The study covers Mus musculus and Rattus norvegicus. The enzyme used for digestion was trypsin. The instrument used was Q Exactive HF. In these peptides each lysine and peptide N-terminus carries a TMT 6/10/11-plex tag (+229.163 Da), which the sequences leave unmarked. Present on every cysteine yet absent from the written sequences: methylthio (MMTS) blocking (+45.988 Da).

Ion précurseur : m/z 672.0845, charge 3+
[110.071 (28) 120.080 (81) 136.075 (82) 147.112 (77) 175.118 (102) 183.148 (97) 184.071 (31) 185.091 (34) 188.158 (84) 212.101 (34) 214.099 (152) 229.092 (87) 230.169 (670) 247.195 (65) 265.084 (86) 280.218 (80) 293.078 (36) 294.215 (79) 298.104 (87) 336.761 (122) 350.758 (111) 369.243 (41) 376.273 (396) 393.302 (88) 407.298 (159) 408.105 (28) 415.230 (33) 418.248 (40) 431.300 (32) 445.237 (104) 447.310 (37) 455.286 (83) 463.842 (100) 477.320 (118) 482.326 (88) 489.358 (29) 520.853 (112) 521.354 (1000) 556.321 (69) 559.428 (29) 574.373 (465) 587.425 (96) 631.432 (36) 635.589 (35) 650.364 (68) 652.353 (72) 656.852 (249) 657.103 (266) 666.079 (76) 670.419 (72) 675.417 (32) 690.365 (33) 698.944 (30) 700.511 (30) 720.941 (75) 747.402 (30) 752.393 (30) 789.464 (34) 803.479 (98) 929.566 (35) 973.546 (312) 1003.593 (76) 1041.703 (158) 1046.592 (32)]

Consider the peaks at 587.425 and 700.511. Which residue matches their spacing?
Difference 113.086, in line with leucine or isoleucine (L/I) (residue mass 113.084).

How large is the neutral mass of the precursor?
2013.232 Da, where the mass equals 3 times (m/z − 1.00728).

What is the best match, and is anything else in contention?
KLLLDPSNTPTK
ID confidence: very high, 99%

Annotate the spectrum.
185.091 is internal PS, 230.169 is intact tag, 294.215 is b1++, 350.758 is b2++, 376.273 is y1, 407.298 is b3++, 455.286 is internal LLLD, 463.842 is b4++, 477.320 is y2, 521.354 is b5++, 559.428 is a1, 574.373 is y3, 587.425 is b1, 666.079 is prec-H2O+++, 670.419 is b8++, 675.417 is y4, 700.511 is b2, 720.941 is b9++, 789.464 is y5, 973.546 is y7, 1041.703 is b5

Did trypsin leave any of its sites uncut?
Number missed: 1, directly after K1.

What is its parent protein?
Ragulator complex protein LAMTOR1 (Lamtor1, Q6P791, Rattus norvegicus), residues 20 to 31 (shared; other genes: 1).

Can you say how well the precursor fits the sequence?
That is an error of -6.2 ppm, since the calculated m/z is 672.0887.